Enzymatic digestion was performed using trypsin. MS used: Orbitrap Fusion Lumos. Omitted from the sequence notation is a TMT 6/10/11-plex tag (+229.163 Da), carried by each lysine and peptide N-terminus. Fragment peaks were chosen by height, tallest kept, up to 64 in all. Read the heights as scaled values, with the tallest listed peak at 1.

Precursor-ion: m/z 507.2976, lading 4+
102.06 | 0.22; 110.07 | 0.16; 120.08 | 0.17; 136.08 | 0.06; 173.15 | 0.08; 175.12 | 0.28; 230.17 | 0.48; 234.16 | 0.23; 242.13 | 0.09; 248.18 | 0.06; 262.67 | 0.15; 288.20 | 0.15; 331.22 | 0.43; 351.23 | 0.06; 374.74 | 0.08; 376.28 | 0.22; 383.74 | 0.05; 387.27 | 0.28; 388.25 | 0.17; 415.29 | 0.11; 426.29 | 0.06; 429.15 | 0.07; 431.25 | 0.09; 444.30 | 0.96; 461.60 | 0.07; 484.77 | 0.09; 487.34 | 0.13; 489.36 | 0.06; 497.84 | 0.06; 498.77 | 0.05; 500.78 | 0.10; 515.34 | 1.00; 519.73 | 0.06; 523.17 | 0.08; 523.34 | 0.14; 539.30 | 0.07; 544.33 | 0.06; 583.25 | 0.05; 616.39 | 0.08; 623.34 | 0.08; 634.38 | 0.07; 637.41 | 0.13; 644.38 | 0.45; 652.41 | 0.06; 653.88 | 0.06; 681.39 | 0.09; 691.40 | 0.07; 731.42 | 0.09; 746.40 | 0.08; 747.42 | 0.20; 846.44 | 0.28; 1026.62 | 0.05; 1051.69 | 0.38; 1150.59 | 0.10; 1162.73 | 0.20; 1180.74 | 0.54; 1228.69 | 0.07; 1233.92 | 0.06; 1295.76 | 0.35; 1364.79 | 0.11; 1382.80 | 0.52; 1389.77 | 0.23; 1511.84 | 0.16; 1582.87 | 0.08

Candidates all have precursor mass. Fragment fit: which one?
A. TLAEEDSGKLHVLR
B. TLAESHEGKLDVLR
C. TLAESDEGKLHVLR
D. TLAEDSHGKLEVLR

C (TLAESDEGKLHVLR).

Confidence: 0.99
Peaks accounted for:
m/z 102.06: imm(E)
m/z 110.07: imm(H)
m/z 175.12: y1
m/z 230.17: intact tag
m/z 262.67: y4^2
m/z 288.20: y2
m/z 331.22: b1
m/z 351.23: y7^3
m/z 387.27: y3
m/z 415.29: int GK
m/z 426.29: b2-18
m/z 444.30: b2
m/z 461.60: y10^3
m/z 487.34: a3
m/z 497.84: y6^2
m/z 515.34: b3
m/z 544.33: int EGK
m/z 616.39: a4
m/z 637.41: y5
m/z 644.38: b4
m/z 731.42: b5
m/z 747.42: y11-18^2
m/z 846.44: b6
m/z 1051.69: y7
m/z 1162.73: y8-18
m/z 1180.74: y8
m/z 1295.76: y9
m/z 1364.79: y10-18
m/z 1382.80: y10
m/z 1389.77: b9
m/z 1511.84: y11
m/z 1582.87: y12